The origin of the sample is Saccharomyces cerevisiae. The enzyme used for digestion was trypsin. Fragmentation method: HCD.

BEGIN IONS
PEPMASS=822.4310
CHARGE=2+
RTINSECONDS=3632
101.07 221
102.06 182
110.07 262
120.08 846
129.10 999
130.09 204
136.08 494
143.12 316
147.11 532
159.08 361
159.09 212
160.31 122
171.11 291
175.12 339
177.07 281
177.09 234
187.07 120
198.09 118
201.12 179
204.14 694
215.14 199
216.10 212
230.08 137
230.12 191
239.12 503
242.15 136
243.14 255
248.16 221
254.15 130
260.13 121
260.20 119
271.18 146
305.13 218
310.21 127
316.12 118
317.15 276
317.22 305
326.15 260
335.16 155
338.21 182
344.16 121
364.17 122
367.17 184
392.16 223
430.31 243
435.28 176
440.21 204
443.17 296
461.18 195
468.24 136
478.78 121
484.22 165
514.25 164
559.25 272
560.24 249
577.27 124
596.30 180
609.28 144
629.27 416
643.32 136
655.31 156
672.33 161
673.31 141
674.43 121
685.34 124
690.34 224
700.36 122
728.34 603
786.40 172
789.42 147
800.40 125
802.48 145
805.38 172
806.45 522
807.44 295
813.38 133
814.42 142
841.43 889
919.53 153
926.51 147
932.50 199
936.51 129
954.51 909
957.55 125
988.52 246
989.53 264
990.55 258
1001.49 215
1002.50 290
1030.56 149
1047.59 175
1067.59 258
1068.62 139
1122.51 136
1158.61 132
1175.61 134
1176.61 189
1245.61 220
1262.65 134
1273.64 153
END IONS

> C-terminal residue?
G, that is, glycine.

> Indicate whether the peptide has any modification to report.
Modifications to report: none.

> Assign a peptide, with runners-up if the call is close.
THQFDVLIIGGGATGTG, firm, 99%

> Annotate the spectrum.
177.09 (y_2 +TG) | 335.16 (y_4 +TG) | 577.27 (y_8) | 690.34 (y_9 +I) | 239.12 (b_2 +TH) | 367.17 (b_3 +Q) | 514.25 (b_4 +F) | 629.27 (b_5 +D) | 728.34 (b_6 +V) | 841.43 (b_7 +L) | 954.51 (b_8 +I) | 1067.59 (b_9 +I) | 159.08 (y_2-H2O) | 216.10 (y_3-H2O) | 317.15 (y_4-H2O) | 559.25 (y_8-H2O) | 672.33 (y_9-H2O) | 936.51 (b_8-H2O) | 926.51 (a_8) | 230.12 (internal-GAT) | 260.13 (internal-TGT) | 101.07 (Imm-Q) | 110.07 (Imm-H) | 120.08 (Imm-F)

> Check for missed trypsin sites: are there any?
None.

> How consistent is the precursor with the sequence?
The theoretical value, m/z 822.4230, yields a relative error of +9.7 ppm.

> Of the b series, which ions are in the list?
b2, b3, b4, b5, b6, b7, b8 and b9.

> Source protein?
Glycerol-3-phosphate dehydrogenase, mitochondrial (GUT2, P32191), residues 65 to 81.